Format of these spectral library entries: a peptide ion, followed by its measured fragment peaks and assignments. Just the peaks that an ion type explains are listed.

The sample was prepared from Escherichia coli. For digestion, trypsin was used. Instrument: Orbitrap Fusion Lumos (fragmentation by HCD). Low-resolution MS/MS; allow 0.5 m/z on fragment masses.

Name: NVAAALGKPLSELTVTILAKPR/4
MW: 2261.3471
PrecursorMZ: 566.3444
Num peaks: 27
157.2 74 y1-H2O
175.1 66 y1
186.1 999 a2
214.2 411 b2
272.2 112 y2
285.2 145 b3
292.9 79 y5++
349.4 77 y6++
400.1 188 y3 or y7++
427.2 77 b5
449.4 63 y8++
471.3 330 y4
472.4 100 y4 M+1
513.5 86 y14+++
584.4 373 y5
585.4 93 y5 M+1
697.5 252 y6
698.5 85 y6 M+1
769.4 120 y14++
798.5 404 y7
799.5 213 y7 M+1
862.4 97 y16++
897.6 142 y8
898.8 69 y8 M+1
998.7 138 y9
999.7 79 y9 M+1
1111.7 62 y10
Estimated confidence: 0.99

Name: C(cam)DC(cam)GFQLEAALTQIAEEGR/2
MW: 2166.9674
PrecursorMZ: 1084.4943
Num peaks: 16
120.2 745 imm(F)
133.1 562 a1
157.1 426 y1-H2O
175.1 999 y1
232.2 697 y2
276.2 623 b2
361.2 474 y3
561.3 545 y5
674.4 414 y6
903.5 723 y8
1016.6 504 y9
1087.6 439 y10
1158.7 716 y11
1159.7 443 y11 M+1
1287.6 644 y12
1400.8 465 y13
Estimated confidence: 0.99

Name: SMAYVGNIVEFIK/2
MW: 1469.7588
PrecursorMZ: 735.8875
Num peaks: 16
120.2 286 imm(F)
129.2 297 y1-H2O
136.2 563 imm(Y)
147.1 250 y1
191.1 578 a2
219.1 999 b2
290.1 835 b3
407.3 172 y3
425.2 205 a4
536.4 196 y4
635.4 193 y5
862.6 135 y7
919.5 743 y8
920.6 199 y8 M+1
1018.7 213 y9
1252.7 139 y11
Estimated confidence: 0.99